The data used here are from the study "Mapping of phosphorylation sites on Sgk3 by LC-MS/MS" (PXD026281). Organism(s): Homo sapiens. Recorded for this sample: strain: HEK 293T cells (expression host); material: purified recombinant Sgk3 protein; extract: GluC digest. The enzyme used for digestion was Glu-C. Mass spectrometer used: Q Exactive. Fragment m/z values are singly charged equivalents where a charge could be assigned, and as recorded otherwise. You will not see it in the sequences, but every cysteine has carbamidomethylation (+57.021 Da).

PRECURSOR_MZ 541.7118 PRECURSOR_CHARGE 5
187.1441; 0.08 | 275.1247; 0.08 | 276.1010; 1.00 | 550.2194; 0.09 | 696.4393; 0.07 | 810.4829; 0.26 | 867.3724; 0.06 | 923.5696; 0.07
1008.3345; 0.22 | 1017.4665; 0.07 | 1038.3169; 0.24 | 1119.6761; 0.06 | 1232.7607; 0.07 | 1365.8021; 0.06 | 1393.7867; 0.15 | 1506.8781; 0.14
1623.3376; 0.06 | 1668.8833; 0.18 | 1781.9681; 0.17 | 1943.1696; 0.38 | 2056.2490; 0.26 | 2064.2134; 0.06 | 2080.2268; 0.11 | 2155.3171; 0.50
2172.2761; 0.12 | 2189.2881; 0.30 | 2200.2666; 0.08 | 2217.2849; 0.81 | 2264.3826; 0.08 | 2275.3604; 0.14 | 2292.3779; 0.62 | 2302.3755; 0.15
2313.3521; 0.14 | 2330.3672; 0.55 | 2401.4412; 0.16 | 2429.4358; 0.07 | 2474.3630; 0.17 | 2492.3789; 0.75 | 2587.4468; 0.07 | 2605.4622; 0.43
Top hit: VILRVDNIIKAAPRKRVPDHHPC
Conf.: 90%
Chemical formula: C119H202N40O30S; Precursor mass error: -0.2 ppm; Matched intensity: 55%; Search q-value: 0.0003; Source protein: T-complex protein 1 subunit beta (CCT2, P78371); Protein's organism: Homo sapiens; Residues whose order the peaks leave open: L3-D6, K10-K15, R16-D19, P22-C23
Ion assignments: {"275.1247": "internal HH", "276.1010": "y2", "550.2194": "y4", "696.4393": "b6", "810.4829": "b7", "923.5696": "b8", "1017.4665": "y8", "1668.8833": "y14", "1781.9681": "y15", "2155.3171": "b19", "2264.3826": "a20", "2275.3604": "b20-NH3", "2292.3779": "b20", "2401.4412": "a21", "2429.4358": "b21", "2474.3630": "y21-H2O", "2492.3789": "y21", "2587.4468": "y22-H2O", "2605.4622": "y22"}